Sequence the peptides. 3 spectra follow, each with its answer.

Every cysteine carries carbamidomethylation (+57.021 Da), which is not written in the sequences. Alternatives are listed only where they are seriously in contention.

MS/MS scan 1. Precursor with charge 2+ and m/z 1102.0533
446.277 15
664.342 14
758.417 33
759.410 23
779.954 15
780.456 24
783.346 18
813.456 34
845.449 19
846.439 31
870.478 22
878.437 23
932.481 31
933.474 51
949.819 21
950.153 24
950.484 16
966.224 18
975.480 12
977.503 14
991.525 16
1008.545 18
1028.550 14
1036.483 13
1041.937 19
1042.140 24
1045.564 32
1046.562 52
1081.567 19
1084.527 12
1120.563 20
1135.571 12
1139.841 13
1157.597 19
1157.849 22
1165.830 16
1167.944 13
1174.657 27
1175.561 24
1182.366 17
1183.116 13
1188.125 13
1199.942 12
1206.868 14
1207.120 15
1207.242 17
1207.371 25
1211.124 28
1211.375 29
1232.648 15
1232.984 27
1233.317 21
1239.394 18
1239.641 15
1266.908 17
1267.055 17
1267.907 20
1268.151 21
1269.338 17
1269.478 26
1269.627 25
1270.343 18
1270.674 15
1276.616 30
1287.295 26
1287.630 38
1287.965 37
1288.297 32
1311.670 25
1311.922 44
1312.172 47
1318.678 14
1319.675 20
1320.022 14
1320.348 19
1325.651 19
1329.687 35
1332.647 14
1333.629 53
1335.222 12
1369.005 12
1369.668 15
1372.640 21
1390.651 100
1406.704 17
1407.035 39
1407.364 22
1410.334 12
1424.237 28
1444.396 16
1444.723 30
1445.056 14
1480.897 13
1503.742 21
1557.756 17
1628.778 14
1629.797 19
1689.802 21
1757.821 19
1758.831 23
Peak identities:
- 446.277: y3
- 813.456: b8
- 846.439: y7
- 870.478: b9
- 975.480: y8
- 1028.550: b11
- 1081.567: b12-H2O
- 1175.561: y10
- 1276.616: y11
- 1333.629: y12
- 1372.640: y13-H2O
- 1390.651: y13
- 1503.742: y14
- 1557.756: b16
- 1628.778: b17
- 1689.802: y16
- 1757.821: b18
- 1758.831: b18 13C
First choice: AVVMIGEIGGTAEEEAAEWIK
Match confidence: 99%

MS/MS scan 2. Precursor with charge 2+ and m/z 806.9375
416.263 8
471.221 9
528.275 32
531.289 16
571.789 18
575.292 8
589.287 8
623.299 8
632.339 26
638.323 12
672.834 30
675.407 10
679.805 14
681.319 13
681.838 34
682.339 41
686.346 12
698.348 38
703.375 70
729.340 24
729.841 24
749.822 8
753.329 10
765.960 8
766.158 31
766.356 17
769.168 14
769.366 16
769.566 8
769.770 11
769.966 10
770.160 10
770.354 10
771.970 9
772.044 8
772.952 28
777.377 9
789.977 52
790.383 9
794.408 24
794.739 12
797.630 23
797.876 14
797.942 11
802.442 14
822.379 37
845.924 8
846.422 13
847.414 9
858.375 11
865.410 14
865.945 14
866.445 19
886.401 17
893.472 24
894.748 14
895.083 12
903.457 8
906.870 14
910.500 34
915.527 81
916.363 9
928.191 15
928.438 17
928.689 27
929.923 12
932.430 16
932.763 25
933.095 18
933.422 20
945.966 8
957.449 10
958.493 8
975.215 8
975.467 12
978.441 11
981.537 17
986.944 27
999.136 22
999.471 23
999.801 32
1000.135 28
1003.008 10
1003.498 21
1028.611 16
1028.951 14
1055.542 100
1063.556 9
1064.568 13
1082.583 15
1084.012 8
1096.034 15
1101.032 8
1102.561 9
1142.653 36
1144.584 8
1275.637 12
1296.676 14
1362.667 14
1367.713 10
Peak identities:
- 416.263: y4
- 471.221: b4
- 531.289: y5
- 632.339: y6
- 681.319: b6-NH3
- 686.346: y7-NH3
- 698.348: b6
- 703.375: y7
- 794.408: b7-NH3
- 802.442: y8
- 893.472: b8-NH3
- 910.500: b8
- 915.527: y9
- 981.537: b9
- 1028.611: y10
- 1064.568: b10-H2O
- 1082.583: b10
- 1142.653: y11
- 1296.676: b12
- 1367.713: b13
First choice: NDQINILVATDVAAR
Match confidence: 99%

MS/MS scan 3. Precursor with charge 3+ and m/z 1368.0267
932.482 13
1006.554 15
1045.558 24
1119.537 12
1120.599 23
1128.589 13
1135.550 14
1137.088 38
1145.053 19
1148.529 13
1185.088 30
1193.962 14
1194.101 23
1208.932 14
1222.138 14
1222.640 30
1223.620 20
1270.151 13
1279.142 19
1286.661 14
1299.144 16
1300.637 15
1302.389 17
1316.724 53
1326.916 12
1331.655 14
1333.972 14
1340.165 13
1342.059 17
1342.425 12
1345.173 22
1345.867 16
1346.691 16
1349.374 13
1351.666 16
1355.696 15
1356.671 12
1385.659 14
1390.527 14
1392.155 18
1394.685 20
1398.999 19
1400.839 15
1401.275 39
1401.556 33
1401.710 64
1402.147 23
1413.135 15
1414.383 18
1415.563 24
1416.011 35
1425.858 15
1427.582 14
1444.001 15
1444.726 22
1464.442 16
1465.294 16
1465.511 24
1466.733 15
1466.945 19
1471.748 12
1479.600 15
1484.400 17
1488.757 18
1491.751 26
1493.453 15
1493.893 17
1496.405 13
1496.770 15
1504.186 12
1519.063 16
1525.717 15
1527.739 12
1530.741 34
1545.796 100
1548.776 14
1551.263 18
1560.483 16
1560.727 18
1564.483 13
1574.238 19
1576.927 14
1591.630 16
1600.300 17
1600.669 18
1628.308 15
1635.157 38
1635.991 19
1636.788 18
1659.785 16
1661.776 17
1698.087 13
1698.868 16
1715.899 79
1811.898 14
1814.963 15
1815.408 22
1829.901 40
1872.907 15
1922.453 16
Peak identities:
- 1006.554: y9
- 1120.599: y10
- 1128.589: y23-NH3++
- 1135.550: b22-H2O++
- 1137.088: y23++
- 1185.088: b23-H2O++
- 1194.101: b23++
- 1222.138: y25++
- 1222.640: y25++ 13C
- 1270.151: b25-H2O++
- 1279.142: b25++
- 1286.661: y26++
- 1299.144: b26-NH3++
- 1300.637: b12
- 1316.724: y12
- 1401.710: b13
- 1471.748: y14-NH3
- 1488.757: y14
- 1491.751: b30++
- 1530.741: b14
- 1545.796: y15
- 1548.776: b31++
- 1659.785: b15
- 1698.868: y17-NH3
- 1715.899: y17
- 1811.898: b17-H2O
- 1814.963: y18
- 1829.901: b17
First choice: SGTLTYEAVHQLTEEGIGQTTAVGIGGDPVNGTNFIDVLK
Match confidence: 90%

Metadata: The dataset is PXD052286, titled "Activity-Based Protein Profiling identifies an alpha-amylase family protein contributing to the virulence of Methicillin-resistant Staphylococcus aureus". The material is from Staphylococcus aureus. Sample details: strain: USA300 JE2; material: cells; medium: tryptic soy agar with 100 mM MgCl2; time: 24 h growth; extract: streptavidin enrichment of probe-labelled proteins. The digestion used trypsin. Acquisition: CID on LTQ Orbitrap.